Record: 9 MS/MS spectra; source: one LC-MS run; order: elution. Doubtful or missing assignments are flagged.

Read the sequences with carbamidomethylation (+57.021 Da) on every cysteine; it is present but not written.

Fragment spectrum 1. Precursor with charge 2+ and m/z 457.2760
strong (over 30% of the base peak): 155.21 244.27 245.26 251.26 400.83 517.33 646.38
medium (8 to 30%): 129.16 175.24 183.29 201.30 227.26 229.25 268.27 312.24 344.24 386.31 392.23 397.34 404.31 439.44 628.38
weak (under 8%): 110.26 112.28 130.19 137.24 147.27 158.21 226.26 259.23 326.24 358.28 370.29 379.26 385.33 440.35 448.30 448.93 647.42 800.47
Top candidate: unknown

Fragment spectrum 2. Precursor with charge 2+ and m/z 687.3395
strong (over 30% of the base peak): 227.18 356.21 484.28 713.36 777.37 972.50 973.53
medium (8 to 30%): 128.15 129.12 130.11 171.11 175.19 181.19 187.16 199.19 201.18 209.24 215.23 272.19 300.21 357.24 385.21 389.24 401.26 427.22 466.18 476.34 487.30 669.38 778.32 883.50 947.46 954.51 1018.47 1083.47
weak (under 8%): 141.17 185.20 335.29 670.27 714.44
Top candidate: (ac)-LAEAGIPTQM(ox)ER - 90%
Precursor error: -0.9 ppm | Order not fixed by the main ion series: L1-A2, P7-E11
Fragment annotation:
- 128.15: a1
- 175.19: y1
- 199.19: a2
- 209.24: b2-H2O
- 227.18: b2
- 356.21: b3
- 357.24: b3 isotope
- 389.24: y6^2
- 427.22: b4
- 466.18: b5-H2O
- 484.28: b5
- 777.37: y6
- 778.32: y6 isotope
- 947.46: y8
- 1018.47: y9

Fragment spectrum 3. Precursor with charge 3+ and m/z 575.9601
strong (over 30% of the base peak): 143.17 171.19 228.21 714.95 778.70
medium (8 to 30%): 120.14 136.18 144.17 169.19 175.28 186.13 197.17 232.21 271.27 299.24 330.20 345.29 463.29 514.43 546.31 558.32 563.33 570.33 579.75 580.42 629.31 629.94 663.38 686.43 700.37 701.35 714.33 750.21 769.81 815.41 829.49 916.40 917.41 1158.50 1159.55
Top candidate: GLGAGLVNQTDHW(diox)IGR - 90%
Precursor error: -0.6 ppm | Protein's organism: Salmonella phage | Order not fixed by the main ion series: G1-L2, G5-L6, N8-Q9
Fragment annotation:
- 143.17: a2
- 171.19: b2
- 175.28: y1
- 228.21: b3
- 232.21: y2
- 271.27: a4
- 299.24: b4
- 345.29: y3
- 546.31: y4-NH3
- 563.33: y4
- 570.33: precursor-H2O^3
- 579.75: y9^2
- 629.31: y10^2
- 700.37: y5
- 701.35: y5 isotope
- 714.33: y12^2
- 750.21: y13^2
- 778.70: y14^2
- 815.41: y6
- 916.40: y7
- 917.41: y7 isotope
- 1158.50: y9

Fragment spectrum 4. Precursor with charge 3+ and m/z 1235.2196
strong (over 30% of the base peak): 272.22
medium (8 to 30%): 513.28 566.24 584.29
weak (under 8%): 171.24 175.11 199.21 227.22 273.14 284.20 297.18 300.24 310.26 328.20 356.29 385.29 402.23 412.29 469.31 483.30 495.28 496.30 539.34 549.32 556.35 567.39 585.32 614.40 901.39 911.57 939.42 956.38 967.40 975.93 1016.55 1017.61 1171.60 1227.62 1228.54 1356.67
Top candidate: QQQSAACFM(ox)TGDETCMTFIDDAVRLASRQYGK with an M+2 precursor - 30% / QQQSAACFMTGDETCM(ox)TFIDDAVRLASRQYGK with an M+2 precursor - 15%
The peaks do not settle the modification site.
Fragment annotation, assuming the first:
- 272.22: b5^2
- 385.29: b3
- 495.28: y4
- 496.30: y4 isotope
- 614.40: b6
- 911.57: y16-H2O^2
- 1227.62: b21^2

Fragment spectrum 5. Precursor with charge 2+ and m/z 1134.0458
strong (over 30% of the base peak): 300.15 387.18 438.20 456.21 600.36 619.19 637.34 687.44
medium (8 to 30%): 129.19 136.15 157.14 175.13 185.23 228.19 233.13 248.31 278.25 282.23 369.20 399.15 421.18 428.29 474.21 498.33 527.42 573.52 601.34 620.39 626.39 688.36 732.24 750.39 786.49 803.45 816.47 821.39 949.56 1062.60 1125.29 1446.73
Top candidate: (+26)-SADSSYLAGPDDIYVSPSQIR - 90%
Precursor error: +0.7 ppm | Order not fixed by the main ion series: S1-A2, G9-D12, P17-I20
Fragment annotation:
- 136.15: Y immonium
- 157.14: a2 or y1-H2O
- 175.13: y1
- 185.23: b2
- 282.23: b3-H2O
- 300.15: b3
- 369.20: b4-H2O
- 387.18: b4
- 456.21: b5-H2O
- 474.21: b5
- 600.36: y5
- 619.19: b6-H2O
- 637.34: b6
- 687.44: y6
- 688.36: y6 isotope
- 732.24: b7-H2O
- 750.39: b7
- 786.49: y7
- 803.45: b8-H2O
- 821.39: b8
- 949.56: y8
- 1062.60: y9
- 1125.29: precursor-H2O^2
- 1446.73: y13

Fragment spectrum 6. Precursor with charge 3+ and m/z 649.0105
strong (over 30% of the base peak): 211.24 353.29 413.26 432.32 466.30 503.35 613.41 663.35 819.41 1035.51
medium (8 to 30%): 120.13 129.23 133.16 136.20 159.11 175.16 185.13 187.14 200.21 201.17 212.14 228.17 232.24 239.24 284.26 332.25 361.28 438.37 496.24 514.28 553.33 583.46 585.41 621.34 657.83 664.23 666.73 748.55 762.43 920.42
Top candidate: (+26)-VLNIFPSIDTGVCAASVR - 90%
Precursor error: -2.2 ppm | Order not fixed by the main ion series: V1-L2, P6-I8, S16-V17
Fragment annotation:
- 120.13: F immonium
- 175.16: y1
- 211.24: a2
- 239.24: b2
- 332.25: y6^2
- 353.29: b3
- 361.28: y3
- 432.32: y4
- 438.37: a4
- 466.30: b4
- 503.35: y5
- 583.46: b11-H2O^2
- 585.41: a5
- 613.41: b5
- 657.83: y13-H2O^2
- 663.35: y6
- 664.23: y6 isotope
- 666.73: y13^2
- 748.55: b14-H2O^2
- 762.43: y7
- 819.41: y8
- 920.42: y9
- 1035.51: y10

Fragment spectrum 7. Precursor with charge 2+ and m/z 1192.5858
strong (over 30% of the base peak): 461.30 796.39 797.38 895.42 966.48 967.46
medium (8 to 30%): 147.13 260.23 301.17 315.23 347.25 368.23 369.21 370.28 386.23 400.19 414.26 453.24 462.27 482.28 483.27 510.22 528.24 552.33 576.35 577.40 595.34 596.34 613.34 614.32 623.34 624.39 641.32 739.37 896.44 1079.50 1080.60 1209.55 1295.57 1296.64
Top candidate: AGN(deam)GLGGLSTM(ox)LSEIAVGYDNSLK - 95%
Precursor error: -0.3 ppm | Protein's organism: Salmonella phage | Order not fixed by the main ion series: A1-G4, S9-L12, S13-E14
Fragment annotation:
- 147.13: y1
- 260.23: y2
- 301.17: b4
- 347.25: y3
- 386.23: a5
- 414.26: b5
- 453.24: b6-H2O
- 461.30: y4
- 462.27: y4 isotope
- 510.22: b7-H2O
- 528.24: b7
- 576.35: y5
- 577.40: y5 isotope
- 613.34: a8
- 623.34: b8-H2O
- 641.32: b8
- 739.37: y6
- 796.39: y7
- 797.38: y7 isotope
- 895.42: y8
- 966.48: y9
- 967.46: y9 isotope
- 1079.50: y10
- 1295.57: y12

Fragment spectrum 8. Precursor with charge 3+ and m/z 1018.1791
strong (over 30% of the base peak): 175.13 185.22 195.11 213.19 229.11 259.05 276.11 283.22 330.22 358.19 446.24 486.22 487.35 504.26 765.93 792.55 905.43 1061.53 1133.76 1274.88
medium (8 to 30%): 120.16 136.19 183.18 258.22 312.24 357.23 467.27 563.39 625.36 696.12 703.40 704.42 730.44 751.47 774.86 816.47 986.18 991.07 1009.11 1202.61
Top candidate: QM(ox)VEPGQPALNAIAEHFGSELIAADGTLR with an M+1 precursor - 90%
Order not fixed by the main ion series: Q1-M2, V3-E4, P5-Q7, P8-I13, A14-F17, G18-L21, A23-D25, T27-L28
Fragment annotation:
- 120.16: F immonium
- 175.13: y1
- 195.11: y3^2
- 259.05: b2-NH3
- 276.11: b2
- 357.23: b3-H2O
- 358.19: b3-NH3
- 446.24: y4
- 486.22: b4-H2O
- 504.26: b4
- 563.39: y16^3
- 703.40: y7
- 774.86: b15-H2O^2 or b15-NH3^2
- 816.47: y8
- 1133.76: y22^2
- 1202.61: y12
- 1274.88: y25^2

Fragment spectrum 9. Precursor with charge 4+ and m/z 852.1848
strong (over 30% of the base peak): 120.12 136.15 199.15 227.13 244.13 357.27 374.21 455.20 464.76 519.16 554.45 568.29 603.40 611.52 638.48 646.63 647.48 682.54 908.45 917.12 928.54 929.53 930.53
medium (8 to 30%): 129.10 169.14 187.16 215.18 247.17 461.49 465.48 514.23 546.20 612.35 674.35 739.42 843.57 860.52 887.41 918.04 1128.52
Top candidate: no reliable match

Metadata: The biological material was derived from Salmonella phage SPN3US. Sample details: material: cells; medium: M9CA medium with glucose. Proteolysis was carried out with trypsin. MS used: Orbitrap Fusion Lumos. Fragment m/z values are accurate only to about 0.5.